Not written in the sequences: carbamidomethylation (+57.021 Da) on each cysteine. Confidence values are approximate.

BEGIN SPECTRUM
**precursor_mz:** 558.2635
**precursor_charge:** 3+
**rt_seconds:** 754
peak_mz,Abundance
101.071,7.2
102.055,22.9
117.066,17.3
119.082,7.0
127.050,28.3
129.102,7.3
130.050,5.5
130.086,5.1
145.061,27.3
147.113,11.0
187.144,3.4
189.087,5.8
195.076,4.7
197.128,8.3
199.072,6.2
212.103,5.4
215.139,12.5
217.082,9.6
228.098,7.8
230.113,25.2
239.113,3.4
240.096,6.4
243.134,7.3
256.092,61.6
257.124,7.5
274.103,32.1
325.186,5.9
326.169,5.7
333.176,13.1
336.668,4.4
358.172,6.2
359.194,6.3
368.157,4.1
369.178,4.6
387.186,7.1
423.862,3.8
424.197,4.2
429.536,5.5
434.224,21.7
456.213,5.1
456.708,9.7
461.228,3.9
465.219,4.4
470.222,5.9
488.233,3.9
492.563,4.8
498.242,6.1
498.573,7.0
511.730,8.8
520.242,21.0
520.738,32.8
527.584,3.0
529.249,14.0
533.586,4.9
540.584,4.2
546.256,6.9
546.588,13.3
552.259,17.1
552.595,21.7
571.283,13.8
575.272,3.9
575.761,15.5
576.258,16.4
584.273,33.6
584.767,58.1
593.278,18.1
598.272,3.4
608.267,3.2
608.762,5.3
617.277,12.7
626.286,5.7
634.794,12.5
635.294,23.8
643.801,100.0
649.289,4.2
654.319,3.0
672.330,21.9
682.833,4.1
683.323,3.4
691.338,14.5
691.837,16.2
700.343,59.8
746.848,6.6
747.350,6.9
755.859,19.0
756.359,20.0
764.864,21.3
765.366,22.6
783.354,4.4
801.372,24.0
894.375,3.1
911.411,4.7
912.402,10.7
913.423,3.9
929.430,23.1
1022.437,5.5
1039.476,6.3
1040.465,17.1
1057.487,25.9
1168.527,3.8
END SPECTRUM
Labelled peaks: 147.113 y1 +K, 333.176 y3 +GE, 434.224 y4 +T, 571.283 y5 +H, 672.330 y6 +T, 336.668 y6++, 801.372 y7 +E, 929.430 y8 +Q, 465.219 y8++, 1057.487 y9 +Q, 529.249 y9++, 593.278 y10++ +Q, 643.801 y11++ +T, 700.343 y12++ +L, 764.864 y13++ +E, 145.061 b2 +GS, 274.103 b3 +E, 387.186 b4 +L, 488.233 b5 +T, 129.102 y1-H2O, 130.086 y1-NH3, 654.319 y6-H2O, 912.402 y8-NH3, 456.213 y8-H2O++, 456.708 y8-NH3++, 1039.476 y9-H2O, 1040.465 y9-NH3, 520.242 y9-H2O++, 520.738 y9-NH3++, 1168.527 y10-NH3, 584.273 y10-H2O++, 584.767 y10-NH3++, 634.794 y11-H2O++, 635.294 y11-NH3++, 691.338 y12-H2O++, 691.837 y12-NH3++, 755.859 y13-H2O++, 756.359 y13-NH3++, 127.050 b2-H2O, 256.092 b3-H2O, 369.178 b4-H2O, 470.222 b5-H2O, 117.066 a2, 359.194 a4, 552.259 prec-H2O+++, 187.144 internal LT-CO, 189.087 internal SE-CO, 197.128 internal LT-H2O, 199.072 internal SE-H2O, 212.103 internal TQ-H2O, 215.139 internal LT, 217.082 internal SE, 230.113 internal TQ, 239.113 internal TH, 243.134 internal EL, 257.124 internal QQ, 358.172 internal TQQ, 368.157 internal ETH, 101.071 imm Q, 102.055 imm E, 552.595 prec-H2O+++ isotope, 765.366 y13++ isotope
ID: GSELTQQQETHTGEK
Probability: 99%
Modifications: none | Formula: C67H109N21O29 | Theoretical neutral mass: 1671.7700 Da | Mass error: -0.8 ppm | Intensity explained: 82% | Cleavages seen: 12 of 14 | Stretches of unproven order: G1-S2, G13-E14

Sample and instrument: Sample conditions: run type: standard; material: synthetic tryptic peptide pool. The fragmentation method was HCD, and the measurements were made on Orbitrap Fusion ETD. The sample consists of synthetic peptides.